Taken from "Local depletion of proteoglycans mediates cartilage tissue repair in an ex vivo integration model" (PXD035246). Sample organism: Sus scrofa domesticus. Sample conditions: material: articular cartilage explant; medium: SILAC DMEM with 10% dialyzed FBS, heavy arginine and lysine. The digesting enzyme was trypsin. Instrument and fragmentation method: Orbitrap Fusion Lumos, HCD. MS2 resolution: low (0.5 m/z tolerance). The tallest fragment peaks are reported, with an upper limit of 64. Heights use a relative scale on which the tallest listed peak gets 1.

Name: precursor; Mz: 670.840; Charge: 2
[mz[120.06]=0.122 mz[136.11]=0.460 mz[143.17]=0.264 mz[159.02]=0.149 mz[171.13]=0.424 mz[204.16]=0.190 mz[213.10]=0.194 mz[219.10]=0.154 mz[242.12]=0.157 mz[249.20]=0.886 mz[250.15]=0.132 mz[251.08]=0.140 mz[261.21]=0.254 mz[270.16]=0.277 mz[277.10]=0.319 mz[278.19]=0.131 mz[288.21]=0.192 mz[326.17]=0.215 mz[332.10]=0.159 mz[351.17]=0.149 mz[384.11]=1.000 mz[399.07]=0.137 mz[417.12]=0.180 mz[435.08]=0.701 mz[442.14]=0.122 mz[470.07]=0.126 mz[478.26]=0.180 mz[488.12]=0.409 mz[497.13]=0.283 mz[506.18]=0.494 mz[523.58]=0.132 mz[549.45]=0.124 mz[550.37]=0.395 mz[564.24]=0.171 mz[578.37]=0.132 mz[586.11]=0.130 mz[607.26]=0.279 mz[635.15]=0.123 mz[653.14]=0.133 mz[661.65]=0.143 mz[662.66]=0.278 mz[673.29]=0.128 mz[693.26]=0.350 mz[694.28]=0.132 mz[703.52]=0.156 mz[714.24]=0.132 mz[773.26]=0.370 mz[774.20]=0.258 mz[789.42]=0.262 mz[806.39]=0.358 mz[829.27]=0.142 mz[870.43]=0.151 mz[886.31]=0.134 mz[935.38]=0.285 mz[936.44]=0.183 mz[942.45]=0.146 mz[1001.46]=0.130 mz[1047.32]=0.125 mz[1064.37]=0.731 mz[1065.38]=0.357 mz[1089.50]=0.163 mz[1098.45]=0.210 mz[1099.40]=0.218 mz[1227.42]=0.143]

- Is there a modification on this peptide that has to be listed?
  No reportable modification.

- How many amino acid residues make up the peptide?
  It contains 11 residues.

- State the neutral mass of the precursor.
  The neutral mass is 1339.665 Da, from (m/z − 1.00728) × 2.

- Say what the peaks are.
  imm. F 120.06
imm. Y 136.11
y2 204.16
a2 249.20
b2 277.10
y3 351.17
y5 578.37
precursor-H2O++ 661.65
y6 693.26
y6 13C 694.28
y7 806.39
y8 935.38
y8 13C 936.44
y9 1064.37
y9 13C 1065.38
y10 1227.42

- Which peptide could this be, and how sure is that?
  LYEEIDQVFGK, probability 99%